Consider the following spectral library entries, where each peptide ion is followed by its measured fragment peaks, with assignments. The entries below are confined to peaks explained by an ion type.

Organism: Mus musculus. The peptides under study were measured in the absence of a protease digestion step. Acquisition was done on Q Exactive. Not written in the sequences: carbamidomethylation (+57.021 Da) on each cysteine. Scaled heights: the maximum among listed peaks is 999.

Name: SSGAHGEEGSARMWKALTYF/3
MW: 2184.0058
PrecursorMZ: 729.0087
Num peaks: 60
102.056 15 imm(E)
104.054 16 imm(M)
110.072 158 imm(H)
120.081 100 imm(F)
129.066 19 int. GA
136.076 292 imm(Y)
147.076 36 a2
157.061 17 b2-18
157.134 41 int. AL-28
159.092 16 imm(W)
166.086 90 y1
175.071 30 b2
185.128 34 int. AL
187.071 14 int. GE
187.144 20 int. LT-28
195.088 27 int. HG
197.129 12 int. LT-18
200.139 13 int. KA
209.104 18 int. AH
214.082 80 b3-18
215.139 24 int. LT
232.093 79 b3
237.123 211 int. TY-28
265.118 112 int. TY
268.166 18 int. ALT-18
275.135 36 a4
286.176 17 int. ALT
303.130 31 b4
329.150 206 y2
395.167 13 int. AHGE
412.194 103 a5
414.272 15 int. KALT
422.178 35 b5-18
430.198 15 y3
440.189 127 b5
497.211 27 b6
563.748 26 b12^2
626.251 25 b7
755.291 20 b8
1257.540 41 b13
1443.612 98 b14
1559.763 22 y13
1571.700 139 b15
1614.745 23 a16
1624.729 185 b16-18
1642.739 151 b16
1688.803 18 y14
1727.817 96 y15-18
1745.813 118 y15
1755.819 108 b17
1828.875 105 a18
1838.861 161 b18-18
1856.873 73 b18
1882.892 262 y16
1991.927 233 a19
2001.924 114 b19-18
2010.937 138 y18
2019.930 101 b19
2097.979 73 y19
2185.010 999 p
Chance of being right: 99%

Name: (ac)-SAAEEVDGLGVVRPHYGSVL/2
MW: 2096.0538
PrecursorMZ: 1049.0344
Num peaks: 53
102.055 18 a1
110.071 55 imm(H)
115.087 19 int. AA-28
136.075 59 imm(Y)
143.081 35 int. AA
169.097 30 int. SV-18
183.076 145 b2-18
187.107 64 int. SV
201.086 222 b2
235.119 38 int. PH
241.081 24 int. EE-18
244.129 67 a3
254.112 19 b3-18
259.091 142 int. EE
272.123 385 b3
308.124 19 int. YGS
330.129 66 int. AEE
340.151 18 int. EEV-18
358.160 20 int. EEV
383.155 39 b4-18
401.165 364 b4
512.196 44 b5-18
530.208 345 b5
538.287 35 y5
611.259 21 b6-18
629.276 155 b6
641.301 27 int. PHYGSV
744.298 16 b7
772.396 138 y7
784.435 27 y15^2
801.321 87 b8
914.401 40 b9
924.945 30 b18-18^2
928.499 149 y8
971.427 37 b10
983.480 56 b19^2
1027.565 160 y9
1126.636 48 y10
1183.655 393 y11
1296.754 41 y12
1325.662 175 b13
1353.763 399 y13
1468.785 289 y14
1559.778 179 b15
1567.858 100 y15
1694.847 39 a16
1696.897 100 y16
1722.835 77 b16
1779.857 71 b17
1825.928 46 y17
1848.883 108 b18-18
1896.969 36 y18
2097.060 999 p
Chance of being right: 99%

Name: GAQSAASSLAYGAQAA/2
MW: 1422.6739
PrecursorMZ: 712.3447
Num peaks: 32
129.065 902 b2
136.075 999 imm(Y)
161.091 635 y2
240.096 244 b3-17
257.123 863 b3
269.123 360 int. AQS-18
271.139 549 y3-18
272.123 324 y3-17
287.133 128 int. AQS
289.149 324 y3
292.128 367 int. AYG
326.142 127 b4-18
327.129 122 b4-17
328.160 440 int. GAQA
344.154 198 b4
358.170 202 int. AQSA
363.164 201 int. AYGA
397.179 255 b5-18
398.160 157 b5-17
415.192 340 b5
417.212 149 y5
420.184 493 int. YGAQ
486.229 298 b6
573.258 117 b7
580.267 443 y6
651.307 169 y7
703.344 263 p-18^2
703.820 121 p-17^2
755.360 292 b9-18
773.366 147 b9
826.402 206 b10-18
844.415 160 b10
Chance of being right: 99%

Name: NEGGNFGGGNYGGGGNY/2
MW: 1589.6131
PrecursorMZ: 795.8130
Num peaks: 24
102.055 95 imm(E)
120.080 98 imm(F)
136.075 999 imm(Y)
182.080 168 y1
216.097 147 a2
226.081 80 b2-18
229.092 148 int. GGN
244.091 222 b2
278.112 45 y2-18
279.096 89 y2-17
286.113 83 int. GGGN
296.123 156 y2
353.143 55 y3
358.135 58 b4
392.154 45 y4-18
450.157 68 y5-17
455.148 68 b5-17
472.176 88 b5
507.179 104 y6-17
524.207 106 y6
602.218 107 b6-17
619.244 73 b6
687.267 51 y7
904.344 70 b10
Chance of being right: 99%